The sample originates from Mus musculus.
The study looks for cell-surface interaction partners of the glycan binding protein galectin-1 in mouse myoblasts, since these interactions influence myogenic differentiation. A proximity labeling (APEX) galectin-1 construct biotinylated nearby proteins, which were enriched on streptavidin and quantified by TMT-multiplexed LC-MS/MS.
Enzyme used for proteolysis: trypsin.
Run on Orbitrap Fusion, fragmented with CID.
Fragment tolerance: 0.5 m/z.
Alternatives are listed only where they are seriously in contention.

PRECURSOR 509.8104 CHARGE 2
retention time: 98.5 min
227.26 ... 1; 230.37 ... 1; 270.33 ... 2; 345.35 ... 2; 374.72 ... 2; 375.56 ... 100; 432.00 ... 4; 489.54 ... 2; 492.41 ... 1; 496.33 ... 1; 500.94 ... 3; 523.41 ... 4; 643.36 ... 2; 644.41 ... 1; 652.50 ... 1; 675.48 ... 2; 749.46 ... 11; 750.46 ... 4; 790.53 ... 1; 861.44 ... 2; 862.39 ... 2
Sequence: VGIPEFK[TMT6plex]
Match probability: 99%
Alternative assignments: none
Precursor mass error: +0.1 ppm
Intensity explained: 87%
Cleavages seen: 5 of 6
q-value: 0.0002
Protein: Carboxypeptidase M (Cpm, Q80V42)
Organism: Mus musculus
Peak assignments:
| m/z | ion |
|---|---|
| 523.41 | y2 |
| 652.50 | y3 |
| 749.46 | y4 |
| 375.56 | y4²⁺ |
| 432.00 | y5²⁺ |
| 270.33 | b3 |
| 496.33 | b5 |
| 643.36 | b6 |
| 500.94 | precursor-H2O²⁺ |
| 750.46 | y4 13C |